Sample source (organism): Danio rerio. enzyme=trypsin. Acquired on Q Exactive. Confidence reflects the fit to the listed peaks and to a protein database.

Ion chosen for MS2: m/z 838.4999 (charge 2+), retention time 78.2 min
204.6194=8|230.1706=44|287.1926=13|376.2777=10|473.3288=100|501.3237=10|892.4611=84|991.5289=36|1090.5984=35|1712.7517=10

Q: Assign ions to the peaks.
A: y2 = 473.3288 | b6 = 892.4611 | whole tag = 230.1706 | b7 = 991.5289 | b8 = 1090.5984 | b1 = 287.1926 | y1 = 376.2777 | b3 = 501.3237

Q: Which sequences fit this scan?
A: (tmt)-GITFEDVVIPK(tmt)
Estimated confidence: high

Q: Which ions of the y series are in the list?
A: y1 and y2.